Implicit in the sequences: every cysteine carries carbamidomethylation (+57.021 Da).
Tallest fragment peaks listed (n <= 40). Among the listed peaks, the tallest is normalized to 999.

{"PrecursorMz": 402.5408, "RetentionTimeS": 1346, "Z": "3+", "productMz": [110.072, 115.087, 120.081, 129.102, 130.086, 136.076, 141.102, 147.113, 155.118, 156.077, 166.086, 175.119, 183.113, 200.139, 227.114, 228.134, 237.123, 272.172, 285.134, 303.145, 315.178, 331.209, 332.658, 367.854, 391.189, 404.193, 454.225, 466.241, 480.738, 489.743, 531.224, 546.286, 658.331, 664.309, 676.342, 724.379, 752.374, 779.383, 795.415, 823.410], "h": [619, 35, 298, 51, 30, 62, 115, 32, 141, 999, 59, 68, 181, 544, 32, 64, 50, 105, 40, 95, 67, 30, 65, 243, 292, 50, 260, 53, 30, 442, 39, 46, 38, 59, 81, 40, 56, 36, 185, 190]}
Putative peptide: NLASRPYTFH (0.99)
Modified residues: none
Chemical formula: C55H80N16O15
Cleavages seen: 7 of 9
From protein: Ceruloplasmin (CP, P00450)
Residues: 111-120
Protein's organism: Homo sapiens
Residues whose order the peaks leave open: S4-R5, P6-Y7
Peak assignments: 156.08: y1, 303.15: y2, 404.19: y3, 664.31: y5, 332.66: y5^2, 454.23: y7^2, 489.74: y8^2, 546.29: y9^2, 228.13: b2, 285.13: y2-H2O, 480.74: y8-H2O^2, 200.14: a2, 315.18: internal ASR, 110.07: imm. H, 120.08: imm. F, 136.08: imm. Y

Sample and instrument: Taxon: Homo sapiens. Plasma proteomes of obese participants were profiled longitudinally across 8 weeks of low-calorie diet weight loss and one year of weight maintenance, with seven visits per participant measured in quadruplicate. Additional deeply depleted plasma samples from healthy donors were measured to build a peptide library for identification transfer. Conditions of this sample: material: blood plasma. Fragmented using HCD.